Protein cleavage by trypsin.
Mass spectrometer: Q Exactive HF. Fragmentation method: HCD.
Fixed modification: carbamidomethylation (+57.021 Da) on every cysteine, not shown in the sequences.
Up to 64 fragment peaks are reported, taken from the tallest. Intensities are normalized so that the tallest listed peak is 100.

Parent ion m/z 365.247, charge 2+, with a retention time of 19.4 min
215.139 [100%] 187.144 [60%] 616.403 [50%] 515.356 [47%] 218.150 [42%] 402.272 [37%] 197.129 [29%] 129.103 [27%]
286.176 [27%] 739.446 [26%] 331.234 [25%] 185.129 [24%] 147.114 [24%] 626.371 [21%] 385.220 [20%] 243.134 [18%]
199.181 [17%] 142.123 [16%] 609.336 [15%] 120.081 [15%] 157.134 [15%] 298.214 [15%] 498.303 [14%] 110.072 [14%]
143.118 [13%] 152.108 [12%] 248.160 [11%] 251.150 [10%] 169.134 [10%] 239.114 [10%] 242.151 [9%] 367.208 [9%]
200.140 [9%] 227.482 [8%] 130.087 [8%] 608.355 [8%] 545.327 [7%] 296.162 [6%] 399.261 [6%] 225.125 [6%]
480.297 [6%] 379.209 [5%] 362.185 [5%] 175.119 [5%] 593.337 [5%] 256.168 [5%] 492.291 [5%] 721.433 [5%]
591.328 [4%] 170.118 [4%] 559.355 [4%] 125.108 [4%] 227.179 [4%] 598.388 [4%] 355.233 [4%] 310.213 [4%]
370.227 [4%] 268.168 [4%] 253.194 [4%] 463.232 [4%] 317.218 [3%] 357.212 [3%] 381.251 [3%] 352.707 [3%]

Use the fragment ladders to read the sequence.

With m/z 365.247 and charge 2+, the precursor has a neutral mass of 728.479 Da.

Stepping through the y ions from the C-terminus, beginning from water plus a proton (19.018):
y1 147.114: +128.096 = K
y2 218.150: +71.036 = A
y3 331.234: +113.084 = L/I
y4 402.272: +71.038 = A
y5 515.356: +113.084 = L/I
y6 616.403: +101.047 = T
What is left from the last y ion to MH+: 113.08 = L/I

The b ions, taken from the N-terminus, build up from a proton (1.007):
b2 215.139: +214.132 = a mass that would fit L/I + T
b4 399.261: +184.122 = a mass that would fit A + L/I
Gap between the last b ion and the whole peptide (MH+, less water): 312.22 = tentatively R + R

For the matched peptide, LTIALAK, the calculated mass is 728.480 Da. The steps do not tell L from I, so the letters chosen there are not shown by the ladders.

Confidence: 99%
Annotation:
m/z 129.10: y1-H2O
m/z 130.09: y1-NH3
m/z 147.11: y1
m/z 157.13: internal IA-CO
m/z 185.13: internal IA
m/z 187.14: a2
m/z 197.13: b2-H2O
m/z 200.14: y2-H2O
m/z 215.14: b2
m/z 218.15: y2
m/z 256.17: internal ALA
m/z 268.17: internal TIA-H2O
m/z 286.18: internal TIA
m/z 298.21: internal IAL
m/z 310.21: b3-H2O
m/z 331.23: y3
m/z 381.25: b4-H2O
m/z 399.26: b4
m/z 402.27: y4
m/z 515.36: y5
m/z 598.39: y6-H2O
m/z 616.40: y6